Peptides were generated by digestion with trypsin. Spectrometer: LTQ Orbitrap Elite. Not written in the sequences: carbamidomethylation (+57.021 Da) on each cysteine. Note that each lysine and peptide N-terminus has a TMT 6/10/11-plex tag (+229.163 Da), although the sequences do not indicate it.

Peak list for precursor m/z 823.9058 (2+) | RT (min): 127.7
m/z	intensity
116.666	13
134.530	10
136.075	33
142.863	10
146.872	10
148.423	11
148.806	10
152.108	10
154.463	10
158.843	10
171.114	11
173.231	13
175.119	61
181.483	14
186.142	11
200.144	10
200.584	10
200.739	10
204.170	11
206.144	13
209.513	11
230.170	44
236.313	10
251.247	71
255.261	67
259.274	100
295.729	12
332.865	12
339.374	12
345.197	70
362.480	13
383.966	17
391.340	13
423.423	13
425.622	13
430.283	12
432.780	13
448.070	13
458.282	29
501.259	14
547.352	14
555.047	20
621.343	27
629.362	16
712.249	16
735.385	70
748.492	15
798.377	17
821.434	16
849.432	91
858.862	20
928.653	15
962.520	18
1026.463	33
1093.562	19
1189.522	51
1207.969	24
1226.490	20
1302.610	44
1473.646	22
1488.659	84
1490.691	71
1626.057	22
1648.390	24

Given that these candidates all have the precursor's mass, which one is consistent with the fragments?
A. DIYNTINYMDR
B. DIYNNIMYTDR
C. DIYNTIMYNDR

B fits best. Matched b and y ions by option: 8 for A, 12 for B and 8 for C.

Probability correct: 99%
Identified fragments: imm. Y (136.075), y1 (175.119), whole tag (230.170), b1 (345.197), a2 (430.283), b2 (458.282), b3 (621.343), b4 (735.385), y6 (798.377), a5 (821.434), b5 (849.432), b6 (962.520), y8 (1026.463), b7 (1093.562), y9 (1189.522), y10 (1302.610)